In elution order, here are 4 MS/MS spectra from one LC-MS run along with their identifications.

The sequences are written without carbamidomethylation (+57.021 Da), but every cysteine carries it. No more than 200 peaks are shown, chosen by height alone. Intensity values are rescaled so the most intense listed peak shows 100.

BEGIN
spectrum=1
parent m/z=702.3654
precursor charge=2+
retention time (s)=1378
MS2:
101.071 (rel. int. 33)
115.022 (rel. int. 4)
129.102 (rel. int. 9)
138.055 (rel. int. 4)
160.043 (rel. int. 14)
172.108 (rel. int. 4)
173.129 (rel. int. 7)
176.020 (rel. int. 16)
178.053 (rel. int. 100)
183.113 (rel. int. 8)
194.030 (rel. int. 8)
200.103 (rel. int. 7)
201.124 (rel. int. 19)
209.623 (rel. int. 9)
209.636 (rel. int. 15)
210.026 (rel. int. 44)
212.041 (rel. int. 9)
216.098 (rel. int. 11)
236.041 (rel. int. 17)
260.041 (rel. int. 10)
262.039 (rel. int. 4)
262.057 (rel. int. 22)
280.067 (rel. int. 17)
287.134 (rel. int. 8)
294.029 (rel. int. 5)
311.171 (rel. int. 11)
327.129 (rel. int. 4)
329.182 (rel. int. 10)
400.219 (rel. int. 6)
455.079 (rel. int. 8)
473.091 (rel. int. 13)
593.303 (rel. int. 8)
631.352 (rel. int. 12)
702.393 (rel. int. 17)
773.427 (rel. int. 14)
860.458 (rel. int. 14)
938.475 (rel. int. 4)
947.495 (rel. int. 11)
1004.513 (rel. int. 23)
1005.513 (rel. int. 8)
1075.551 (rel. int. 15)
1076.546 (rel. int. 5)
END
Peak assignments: 101.07 immonium Q, 173.13 a2, 183.11 b2-H2O, 200.10 int AAG, 201.12 b2, 216.10 int AGS, 287.13 int SQA, 311.17 b3-H2O, 329.18 b3, 400.22 b4, 593.30 y14-H2O 2+, 631.35 y7, 773.43 y9, 860.46 y10, 947.50 y11, 1004.51 y12, 1005.51 y12 iso1, 1075.55 y13, 1076.55 y13 iso1
Top hit: LSQAGSSAAGGRASAL
Assignment confidence: 0.90
Other possibilities: none close
Residues whose order the peaks leave open: L1-S2, G10-L16

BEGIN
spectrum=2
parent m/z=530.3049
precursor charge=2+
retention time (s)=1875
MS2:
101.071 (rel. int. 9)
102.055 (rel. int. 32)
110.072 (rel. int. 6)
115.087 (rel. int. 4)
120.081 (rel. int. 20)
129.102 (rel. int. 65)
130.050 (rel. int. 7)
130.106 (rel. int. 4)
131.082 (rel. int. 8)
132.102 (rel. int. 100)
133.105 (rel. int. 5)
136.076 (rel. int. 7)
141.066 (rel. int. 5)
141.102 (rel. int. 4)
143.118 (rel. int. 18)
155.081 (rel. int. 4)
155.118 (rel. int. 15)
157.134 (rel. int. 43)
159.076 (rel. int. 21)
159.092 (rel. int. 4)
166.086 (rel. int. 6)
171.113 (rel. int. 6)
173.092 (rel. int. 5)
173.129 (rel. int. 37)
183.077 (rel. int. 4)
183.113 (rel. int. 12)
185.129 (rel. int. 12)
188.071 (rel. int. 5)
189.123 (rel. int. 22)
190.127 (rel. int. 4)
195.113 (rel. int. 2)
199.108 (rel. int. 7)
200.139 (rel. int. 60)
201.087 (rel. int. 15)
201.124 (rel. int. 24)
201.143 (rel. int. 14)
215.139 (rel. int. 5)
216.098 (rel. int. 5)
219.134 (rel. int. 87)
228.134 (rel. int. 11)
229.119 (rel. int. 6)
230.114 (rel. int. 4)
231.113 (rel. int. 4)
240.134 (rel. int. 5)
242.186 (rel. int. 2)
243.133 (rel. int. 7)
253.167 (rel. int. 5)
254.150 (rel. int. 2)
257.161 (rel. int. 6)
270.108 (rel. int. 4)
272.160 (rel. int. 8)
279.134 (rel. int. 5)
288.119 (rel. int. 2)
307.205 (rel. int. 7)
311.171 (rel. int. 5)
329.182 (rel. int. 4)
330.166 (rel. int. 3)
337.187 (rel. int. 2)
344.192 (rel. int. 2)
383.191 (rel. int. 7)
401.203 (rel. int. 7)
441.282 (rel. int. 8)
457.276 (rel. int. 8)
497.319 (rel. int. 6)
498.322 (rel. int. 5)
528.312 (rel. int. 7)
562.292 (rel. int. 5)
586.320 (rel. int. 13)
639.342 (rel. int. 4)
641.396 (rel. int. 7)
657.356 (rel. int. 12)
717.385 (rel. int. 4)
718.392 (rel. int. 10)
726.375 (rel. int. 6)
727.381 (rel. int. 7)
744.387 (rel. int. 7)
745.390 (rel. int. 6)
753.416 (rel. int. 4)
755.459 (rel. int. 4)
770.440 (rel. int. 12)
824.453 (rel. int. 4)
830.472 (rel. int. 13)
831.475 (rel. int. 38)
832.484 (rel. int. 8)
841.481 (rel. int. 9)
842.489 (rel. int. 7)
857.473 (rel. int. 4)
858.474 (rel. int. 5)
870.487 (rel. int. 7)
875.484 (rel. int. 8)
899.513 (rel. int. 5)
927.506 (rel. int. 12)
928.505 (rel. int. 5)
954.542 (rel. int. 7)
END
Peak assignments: 101.07 immonium Q, 102.06 immonium E, 132.10 y1, 133.11 y1 iso1, 157.13 a2, 185.13 b2, 201.12 y2-H2O, 219.13 y2, 270.11 int EAS-H2O, 272.16 y3-H2O, 288.12 int EAS, 311.17 int QSL-H2O, 329.18 int QSL, 330.17 int SLE, 344.19 int KQS, 401.20 y4-H2O, 441.28 b4, 457.28 int LKQS, 528.31 b5, 641.40 b6, 753.42 b7-NH3, 770.44 b7, 824.45 b8-NH3, 841.48 b8, 842.49 b8 iso1, 857.47 y8-H2O, 875.48 y8
Top hit: ALKQSLEASL
Assignment confidence: 0.98
Other possibilities: none close
Residues whose order the peaks leave open: A1-L2, K3-Q4

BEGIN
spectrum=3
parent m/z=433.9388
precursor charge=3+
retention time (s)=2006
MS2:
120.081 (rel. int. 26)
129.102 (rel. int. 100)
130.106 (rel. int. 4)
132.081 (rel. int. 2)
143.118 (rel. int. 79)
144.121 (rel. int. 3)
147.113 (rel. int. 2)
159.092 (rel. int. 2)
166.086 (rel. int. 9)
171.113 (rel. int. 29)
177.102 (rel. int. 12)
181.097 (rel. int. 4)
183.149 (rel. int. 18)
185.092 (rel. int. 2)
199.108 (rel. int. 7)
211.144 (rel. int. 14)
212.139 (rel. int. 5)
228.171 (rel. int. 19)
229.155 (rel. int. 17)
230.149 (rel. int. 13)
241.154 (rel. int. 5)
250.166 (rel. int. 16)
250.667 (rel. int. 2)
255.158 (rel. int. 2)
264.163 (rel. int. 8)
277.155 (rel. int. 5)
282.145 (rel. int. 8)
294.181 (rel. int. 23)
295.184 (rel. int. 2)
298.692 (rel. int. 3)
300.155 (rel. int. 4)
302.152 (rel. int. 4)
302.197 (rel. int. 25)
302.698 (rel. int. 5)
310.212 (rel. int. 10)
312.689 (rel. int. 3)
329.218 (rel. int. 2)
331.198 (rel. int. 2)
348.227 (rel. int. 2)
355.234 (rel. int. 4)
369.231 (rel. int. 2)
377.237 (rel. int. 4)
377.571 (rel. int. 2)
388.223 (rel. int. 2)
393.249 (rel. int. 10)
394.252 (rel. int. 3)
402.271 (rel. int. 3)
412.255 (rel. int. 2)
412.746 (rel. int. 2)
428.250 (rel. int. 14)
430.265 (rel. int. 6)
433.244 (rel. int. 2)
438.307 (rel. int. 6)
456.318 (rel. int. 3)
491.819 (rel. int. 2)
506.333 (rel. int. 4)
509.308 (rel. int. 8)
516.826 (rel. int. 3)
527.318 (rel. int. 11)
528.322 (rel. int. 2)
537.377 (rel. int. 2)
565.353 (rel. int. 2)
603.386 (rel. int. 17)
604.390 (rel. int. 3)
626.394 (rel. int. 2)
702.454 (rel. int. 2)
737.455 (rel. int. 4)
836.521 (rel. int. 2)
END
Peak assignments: 120.08 immonium F, 143.12 a2, 144.12 a2 iso1, 166.09 y1, 171.11 b2, 277.16 y2-NH3, 282.15 int PTT-H2O, 294.18 y2, 295.18 y2 iso1, 300.16 int PTT, 302.20 y5 2+, 302.70 y5 2+ iso1, 310.21 int VPI, 329.22 int TKV, 331.20 int TTK, 377.24 y10 3+, 377.57 y10 3+ iso1, 393.25 y3, 394.25 y3 iso1, 428.25 int PTTK, 430.27 int TTKV, 438.31 int KVPI, 506.33 y4, 516.83 y9 2+, 527.32 int PTTKV, 528.32 int PTTKV iso1, 565.35 y10 2+, 603.39 y5, 604.39 y5 iso1, 702.45 y6
Top hit: AVPTTKVPIVKF
Assignment confidence: 0.99
Other possibilities: none close
Residues whose order the peaks leave open: A1-V2, T4-K6

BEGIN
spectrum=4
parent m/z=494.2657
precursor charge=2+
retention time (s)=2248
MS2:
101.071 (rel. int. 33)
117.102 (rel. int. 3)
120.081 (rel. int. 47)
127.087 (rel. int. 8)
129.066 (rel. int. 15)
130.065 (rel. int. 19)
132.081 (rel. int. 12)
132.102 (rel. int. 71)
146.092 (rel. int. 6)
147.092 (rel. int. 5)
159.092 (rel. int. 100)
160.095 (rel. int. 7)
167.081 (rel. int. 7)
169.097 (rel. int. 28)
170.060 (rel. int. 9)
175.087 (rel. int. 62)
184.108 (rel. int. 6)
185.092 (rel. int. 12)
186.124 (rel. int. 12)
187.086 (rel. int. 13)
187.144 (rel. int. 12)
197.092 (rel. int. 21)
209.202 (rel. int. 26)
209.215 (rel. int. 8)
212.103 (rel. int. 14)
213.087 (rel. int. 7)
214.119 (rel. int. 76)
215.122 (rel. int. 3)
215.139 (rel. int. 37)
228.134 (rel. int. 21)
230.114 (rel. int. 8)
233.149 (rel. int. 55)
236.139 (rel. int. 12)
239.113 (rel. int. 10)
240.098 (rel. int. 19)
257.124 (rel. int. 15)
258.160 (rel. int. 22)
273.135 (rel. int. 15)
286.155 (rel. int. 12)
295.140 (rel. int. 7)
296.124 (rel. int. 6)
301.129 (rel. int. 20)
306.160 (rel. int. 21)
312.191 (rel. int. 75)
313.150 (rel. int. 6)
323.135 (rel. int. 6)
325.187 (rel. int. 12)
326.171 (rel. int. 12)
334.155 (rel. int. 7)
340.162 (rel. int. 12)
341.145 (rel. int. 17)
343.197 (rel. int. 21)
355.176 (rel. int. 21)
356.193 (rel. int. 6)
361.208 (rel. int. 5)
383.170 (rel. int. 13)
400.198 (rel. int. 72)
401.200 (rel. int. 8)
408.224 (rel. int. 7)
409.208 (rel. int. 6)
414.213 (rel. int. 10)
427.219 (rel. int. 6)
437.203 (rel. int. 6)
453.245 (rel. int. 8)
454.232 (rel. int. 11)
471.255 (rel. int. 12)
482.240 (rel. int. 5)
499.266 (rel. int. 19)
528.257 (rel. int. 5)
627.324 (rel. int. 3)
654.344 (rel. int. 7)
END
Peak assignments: 101.07 immonium Q, 132.10 y1, 159.09 immonium W, 160.10 immonium W iso1, 186.12 a2, 197.09 b2-NH3, 212.10 int QT-H2O, 214.12 b2, 215.12 b2 iso1, 215.14 y2-H2O, 228.13 int VQ, 230.11 int QT, 233.15 y2, 257.12 int QQ, 258.16 int WV-CO, 273.14 int NW-CO, 286.16 int WV, 301.13 int NW, 343.20 y3-H2O, 356.19 int VQQ, 361.21 y3, 383.17 b3-NH3, 400.20 b3, 401.20 b3 iso1, 414.21 int WVQ, 471.26 y4-H2O, 482.24 b4-NH3, 499.27 b4, 528.26 int NWVQ, 627.32 b5
Top hit: VNWVQQTL
Assignment confidence: 0.95
Other possibilities: none close
Residues whose order the peaks leave open: V1-N2

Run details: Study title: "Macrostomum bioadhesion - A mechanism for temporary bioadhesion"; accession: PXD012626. This one is from Macrostomum lignano. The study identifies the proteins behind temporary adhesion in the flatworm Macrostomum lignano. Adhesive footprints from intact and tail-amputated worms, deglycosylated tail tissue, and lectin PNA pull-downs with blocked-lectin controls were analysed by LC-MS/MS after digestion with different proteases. Sample conditions: strain: DV1; material: adhesive footprints. Proteolysis: chymotrypsin. Peptides were fragmented with HCD and the spectra were recorded on Q Exactive.